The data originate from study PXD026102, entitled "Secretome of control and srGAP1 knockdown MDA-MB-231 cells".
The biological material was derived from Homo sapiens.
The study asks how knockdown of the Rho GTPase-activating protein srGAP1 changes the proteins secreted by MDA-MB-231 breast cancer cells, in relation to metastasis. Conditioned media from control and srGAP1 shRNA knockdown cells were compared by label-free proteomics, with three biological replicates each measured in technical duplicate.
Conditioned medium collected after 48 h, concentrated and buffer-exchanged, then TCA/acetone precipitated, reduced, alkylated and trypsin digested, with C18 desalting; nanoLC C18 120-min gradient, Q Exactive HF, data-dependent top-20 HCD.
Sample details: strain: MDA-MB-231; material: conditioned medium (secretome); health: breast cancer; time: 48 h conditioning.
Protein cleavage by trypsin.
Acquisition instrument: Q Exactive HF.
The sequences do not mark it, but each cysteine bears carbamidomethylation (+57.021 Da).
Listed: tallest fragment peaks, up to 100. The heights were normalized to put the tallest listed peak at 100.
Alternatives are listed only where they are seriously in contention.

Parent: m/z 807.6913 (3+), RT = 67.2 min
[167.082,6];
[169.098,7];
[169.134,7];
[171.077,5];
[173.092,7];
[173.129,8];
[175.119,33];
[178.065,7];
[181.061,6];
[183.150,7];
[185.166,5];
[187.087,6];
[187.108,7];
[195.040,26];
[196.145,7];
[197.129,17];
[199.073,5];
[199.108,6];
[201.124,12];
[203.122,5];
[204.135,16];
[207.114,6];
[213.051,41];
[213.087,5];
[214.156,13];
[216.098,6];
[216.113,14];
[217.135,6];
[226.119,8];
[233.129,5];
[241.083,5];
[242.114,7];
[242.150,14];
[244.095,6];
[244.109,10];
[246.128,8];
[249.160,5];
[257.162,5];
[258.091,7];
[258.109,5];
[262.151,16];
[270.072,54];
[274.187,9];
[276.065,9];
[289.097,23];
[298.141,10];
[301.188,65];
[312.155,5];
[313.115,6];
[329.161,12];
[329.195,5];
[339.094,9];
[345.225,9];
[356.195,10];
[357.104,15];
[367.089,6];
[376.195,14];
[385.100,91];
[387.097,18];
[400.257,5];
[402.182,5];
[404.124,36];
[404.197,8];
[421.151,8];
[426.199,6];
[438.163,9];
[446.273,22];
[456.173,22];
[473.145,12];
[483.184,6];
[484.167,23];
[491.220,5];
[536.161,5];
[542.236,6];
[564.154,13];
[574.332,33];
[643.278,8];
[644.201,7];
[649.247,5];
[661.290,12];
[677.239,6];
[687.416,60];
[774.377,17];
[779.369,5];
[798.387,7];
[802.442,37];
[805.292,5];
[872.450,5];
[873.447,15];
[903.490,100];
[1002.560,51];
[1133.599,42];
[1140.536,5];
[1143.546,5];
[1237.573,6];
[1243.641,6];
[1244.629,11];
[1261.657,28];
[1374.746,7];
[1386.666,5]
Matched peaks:
- y(8), 903.490
- b(4), 385.100
- y(6), 687.416
- b(3), 270.072
- y(9), 1002.560
- y(10), 1133.599
- b(2), 213.051
- y(7), 802.442
- int. CQD, 404.124
- y(1), 175.119
- y(5), 574.332
- y(11), 1261.657
- b(2)-18, 195.040
- b(5), 484.167
- int. CQ, 289.097
- a(5), 456.173
- y(4), 446.273
- a(4), 357.104
- int. IQ, 242.150
- int. IQ-28, 214.156
- int. CQDC, 564.154
- int. VT, 201.124
- y(11)-17, 1244.629
- int. DC, 276.065
- y(3), 345.225
- y(2), 274.187
- int. VT-28, 173.129
- b(6), 644.201
- y(12), 1374.746
- int. TA, 173.092
- b(4)-18, 367.089
- int. QD, 244.095
- y(11)-18, 1243.641
- int. QD-28, 216.098
- y(2)-17, 257.162
- int. CIQ, 402.182
Putative peptide: DN[-17.0265]GDVCQDCIQMVTDIQTAVR
Probability: 75%
Other contenders: n/a